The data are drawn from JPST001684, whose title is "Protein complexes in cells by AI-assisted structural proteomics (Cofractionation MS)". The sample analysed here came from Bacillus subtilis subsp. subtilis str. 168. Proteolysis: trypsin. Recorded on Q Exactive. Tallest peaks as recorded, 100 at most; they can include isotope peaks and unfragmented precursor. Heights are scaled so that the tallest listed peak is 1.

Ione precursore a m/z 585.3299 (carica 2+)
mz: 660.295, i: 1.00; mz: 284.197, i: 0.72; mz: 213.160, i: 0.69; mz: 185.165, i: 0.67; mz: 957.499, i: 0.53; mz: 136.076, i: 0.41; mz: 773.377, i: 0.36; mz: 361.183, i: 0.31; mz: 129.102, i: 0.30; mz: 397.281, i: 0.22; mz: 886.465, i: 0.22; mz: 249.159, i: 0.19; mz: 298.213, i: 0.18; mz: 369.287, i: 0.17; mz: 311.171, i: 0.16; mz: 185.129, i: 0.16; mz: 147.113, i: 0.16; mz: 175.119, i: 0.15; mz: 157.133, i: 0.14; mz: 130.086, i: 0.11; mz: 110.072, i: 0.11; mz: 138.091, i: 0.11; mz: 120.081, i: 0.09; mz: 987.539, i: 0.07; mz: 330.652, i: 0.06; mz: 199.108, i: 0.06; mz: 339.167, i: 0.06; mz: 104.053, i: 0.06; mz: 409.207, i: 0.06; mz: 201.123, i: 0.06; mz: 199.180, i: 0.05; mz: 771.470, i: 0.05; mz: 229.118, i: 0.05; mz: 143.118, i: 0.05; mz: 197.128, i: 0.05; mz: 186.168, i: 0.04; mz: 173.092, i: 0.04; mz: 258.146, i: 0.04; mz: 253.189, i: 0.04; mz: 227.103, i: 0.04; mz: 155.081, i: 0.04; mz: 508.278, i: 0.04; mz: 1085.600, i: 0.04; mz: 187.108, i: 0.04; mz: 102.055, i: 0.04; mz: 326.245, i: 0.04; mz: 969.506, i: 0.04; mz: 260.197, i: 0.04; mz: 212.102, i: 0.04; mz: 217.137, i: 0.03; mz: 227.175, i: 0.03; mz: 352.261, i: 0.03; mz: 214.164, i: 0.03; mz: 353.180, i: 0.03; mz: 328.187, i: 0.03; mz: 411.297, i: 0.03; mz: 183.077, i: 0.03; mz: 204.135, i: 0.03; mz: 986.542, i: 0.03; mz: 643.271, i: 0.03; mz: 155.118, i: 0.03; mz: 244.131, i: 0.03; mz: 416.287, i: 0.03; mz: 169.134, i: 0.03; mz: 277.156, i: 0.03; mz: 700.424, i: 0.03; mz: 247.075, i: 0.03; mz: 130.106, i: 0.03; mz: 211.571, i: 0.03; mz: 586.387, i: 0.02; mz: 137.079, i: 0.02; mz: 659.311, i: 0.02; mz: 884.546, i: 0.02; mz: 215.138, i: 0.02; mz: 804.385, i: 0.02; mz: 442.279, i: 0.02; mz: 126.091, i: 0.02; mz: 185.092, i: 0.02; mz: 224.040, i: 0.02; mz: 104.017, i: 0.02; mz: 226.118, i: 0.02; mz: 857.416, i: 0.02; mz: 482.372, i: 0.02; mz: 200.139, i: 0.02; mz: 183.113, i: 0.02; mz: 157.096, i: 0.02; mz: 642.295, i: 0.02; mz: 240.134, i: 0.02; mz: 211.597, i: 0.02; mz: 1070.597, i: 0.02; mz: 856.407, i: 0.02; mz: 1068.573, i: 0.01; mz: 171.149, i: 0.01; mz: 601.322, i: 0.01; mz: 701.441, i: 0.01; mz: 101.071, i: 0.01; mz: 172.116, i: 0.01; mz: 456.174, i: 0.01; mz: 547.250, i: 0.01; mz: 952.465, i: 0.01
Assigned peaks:
102.055,immonium E
157.096,int PS-CO
157.133,int LA-CO
175.119,y1
185.092,int PS
185.129,int LA
185.165,a2
186.168,a2 isotope
199.180,int II-CO
213.160,b2
214.164,b2 isotope
227.175,int II
284.197,b3
298.213,int LAI
330.652,y6++
361.183,y3
369.287,a4
397.281,b4
411.297,int LAII
643.271,y6-NH3
660.295,y6
773.377,y7
886.465,y8
957.499,y9
Best match: VLAIIPSN(+0.98)GER
Assignment confidence: probable
PTMs: deamidation on N8; Precursor error: +0.1 ppm; Intensity explained: 62%; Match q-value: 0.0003; Protein: Cysteine synthase (cysK, P37887); Residues: 288-298; Species: Bacillus subtilis; Observed mass: 1168.645 Da